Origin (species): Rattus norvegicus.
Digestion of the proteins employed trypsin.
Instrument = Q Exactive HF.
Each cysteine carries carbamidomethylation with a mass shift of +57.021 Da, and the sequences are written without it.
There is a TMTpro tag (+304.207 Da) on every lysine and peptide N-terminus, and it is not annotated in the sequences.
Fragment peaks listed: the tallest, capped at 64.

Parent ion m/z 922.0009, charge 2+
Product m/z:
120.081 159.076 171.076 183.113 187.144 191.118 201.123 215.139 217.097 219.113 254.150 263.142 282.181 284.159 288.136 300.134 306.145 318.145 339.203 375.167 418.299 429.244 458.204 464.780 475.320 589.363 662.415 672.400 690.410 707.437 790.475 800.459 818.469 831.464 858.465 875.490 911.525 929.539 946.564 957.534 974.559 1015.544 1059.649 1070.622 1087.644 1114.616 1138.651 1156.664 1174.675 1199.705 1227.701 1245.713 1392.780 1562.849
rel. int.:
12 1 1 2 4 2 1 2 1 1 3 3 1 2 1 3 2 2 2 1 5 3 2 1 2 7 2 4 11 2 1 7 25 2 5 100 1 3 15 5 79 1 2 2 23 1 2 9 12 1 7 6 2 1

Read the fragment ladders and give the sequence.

Precursor m/z = 922.0009, charge = 2+, neutral mass = 1841.987 Da.

b series read N-terminus first; origin at a proton (1.007):
b1 418.299: +417.292 = L/I with the terminal +304.21
b2 475.320: +57.021 = G
b3 589.363: +114.043 = N
b4 690.410: +101.047 = T
b5 818.469: +128.059 = Q
b6 875.490: +57.021 = G
b7 974.559: +99.069 = V
b8 1087.644: +113.085 = L/I
b9 1174.675: +87.031 = S
b10 1245.713: +71.038 = A
b11 1392.780: +147.067 = F
What is left from the last b ion to MH+ less water: 432.20 = an open gap

Putting the steps together: LGNTQGVLSAF[gap 432.20]. This is not a full sequence. Mass does not tell L from I, so L stands for either.

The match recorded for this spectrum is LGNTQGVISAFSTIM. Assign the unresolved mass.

432.20 = STIM (calculated 432.204)
Peptide mass: 1841.988 Da (calculated).

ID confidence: 99%
Ion assignments: {"120.081": "immonium F", "159.076": "internal-SA", "183.113": "internal-IS-H2O", "187.144": "internal-TI-CO", "191.118": "internal-AF-CO", "201.123": "internal-IS", "215.139": "internal-TI", "219.113": "internal-AF", "263.142": "y2", "288.136": "internal-SAF-H2O", "306.145": "internal-SAF", "418.299": "b1", "475.320": "b2", "589.363": "b3", "662.415": "a4", "672.400": "b4-H2O", "690.410": "b4", "790.475": "a5", "800.459": "b5-H2O", "818.469": "b5", "858.465": "b6-NH3", "875.490": "b6", "946.564": "a7", "957.534": "b7-NH3", "974.559": "b7", "1059.649": "a8", "1070.622": "b8-NH3", "1087.644": "b8", "1156.664": "b9-H2O", "1174.675": "b9", "1227.701": "b10-H2O", "1245.713": "b10", "1392.780": "b11", "1562.849": "b13-H2O"}